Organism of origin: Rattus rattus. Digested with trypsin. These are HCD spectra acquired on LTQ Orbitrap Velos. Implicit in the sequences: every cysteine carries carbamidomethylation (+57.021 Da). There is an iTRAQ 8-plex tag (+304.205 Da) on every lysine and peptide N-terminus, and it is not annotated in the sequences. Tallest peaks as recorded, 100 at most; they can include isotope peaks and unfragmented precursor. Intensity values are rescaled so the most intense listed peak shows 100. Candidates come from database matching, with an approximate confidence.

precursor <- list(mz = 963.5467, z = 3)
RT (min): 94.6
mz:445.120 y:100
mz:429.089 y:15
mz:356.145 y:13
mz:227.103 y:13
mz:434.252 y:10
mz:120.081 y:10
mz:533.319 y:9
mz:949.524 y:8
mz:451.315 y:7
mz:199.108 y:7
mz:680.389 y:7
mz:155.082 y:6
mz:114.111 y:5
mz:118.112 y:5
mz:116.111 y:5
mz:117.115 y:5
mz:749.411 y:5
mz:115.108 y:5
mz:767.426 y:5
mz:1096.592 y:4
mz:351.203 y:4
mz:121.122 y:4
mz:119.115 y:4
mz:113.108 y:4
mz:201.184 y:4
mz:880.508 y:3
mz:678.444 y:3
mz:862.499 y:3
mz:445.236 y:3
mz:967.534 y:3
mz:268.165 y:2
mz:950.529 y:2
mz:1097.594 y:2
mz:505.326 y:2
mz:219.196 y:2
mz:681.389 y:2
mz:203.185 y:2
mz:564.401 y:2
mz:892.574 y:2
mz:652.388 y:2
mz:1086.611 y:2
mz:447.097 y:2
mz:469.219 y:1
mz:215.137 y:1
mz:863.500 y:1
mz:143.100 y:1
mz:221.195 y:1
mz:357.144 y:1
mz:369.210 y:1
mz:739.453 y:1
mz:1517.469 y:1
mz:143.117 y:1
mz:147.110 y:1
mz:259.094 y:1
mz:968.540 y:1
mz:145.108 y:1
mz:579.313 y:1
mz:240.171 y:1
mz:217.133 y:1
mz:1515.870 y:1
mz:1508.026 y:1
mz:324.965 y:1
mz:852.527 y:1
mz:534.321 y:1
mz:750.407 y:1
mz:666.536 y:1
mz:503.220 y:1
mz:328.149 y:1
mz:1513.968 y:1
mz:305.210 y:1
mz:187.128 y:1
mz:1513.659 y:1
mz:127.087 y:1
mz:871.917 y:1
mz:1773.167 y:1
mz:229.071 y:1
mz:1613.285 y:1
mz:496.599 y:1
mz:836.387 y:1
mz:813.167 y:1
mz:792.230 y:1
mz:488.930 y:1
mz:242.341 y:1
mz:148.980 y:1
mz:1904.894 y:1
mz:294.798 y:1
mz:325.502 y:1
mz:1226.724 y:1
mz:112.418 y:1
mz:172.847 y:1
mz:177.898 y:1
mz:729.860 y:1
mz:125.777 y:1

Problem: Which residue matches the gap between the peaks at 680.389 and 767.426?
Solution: Subtraction gives 87.037, which matches the residue mass of serine (S) (87.032).

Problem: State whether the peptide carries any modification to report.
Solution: No modification to report.

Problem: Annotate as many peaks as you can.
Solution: y1+ at 451.315, y2+ at 564.401, y3+ at 678.444, y5+ at 892.574, b1+ at 434.252, b2+ at 533.319, b3+ at 680.389, b4+ at 767.426, b5+ at 880.508, b6+ at 967.534, b4-H2O+ at 749.411, b5-H2O+ at 862.499, b6-H2O+ at 949.524, b7-H2O+ at 1096.592, a2+ at 505.326, a3+ at 652.388, internal PGI at 268.165, internal PEE at 356.145, internal PGIT at 369.210, internal LSFP at 445.236, internal FPEE at 503.220, cleaved tag at 305.210, reporter at 113.108, reporter at 114.111, reporter at 115.108, reporter at 116.111, reporter at 117.115, reporter at 118.112, reporter at 119.115, reporter at 121.122, internal PEE isotope at 357.144, b2+ isotope at 534.321, b3+ isotope at 681.389, b4-H2O+ isotope at 750.407, b5-H2O+ isotope at 863.500, b6-H2O+ isotope at 950.529, b6+ isotope at 968.540, b7-H2O+ isotope at 1097.594

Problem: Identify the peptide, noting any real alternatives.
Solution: EVFSLSFPEELFPGITLNIK
ID confidence: 99%
Other contenders: -

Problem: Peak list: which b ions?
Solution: b1, b2, b3, b4, b5 and b6.

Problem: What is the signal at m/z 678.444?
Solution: The peak at m/z 678.444 is the ion y3+, which here means the last 3 residues (NIK), charge 1+.

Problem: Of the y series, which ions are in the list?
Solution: y1, y2, y3 and y5.

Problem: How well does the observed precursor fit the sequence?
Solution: A theoretical m/z of 963.5472 puts the error at -0.5 ppm.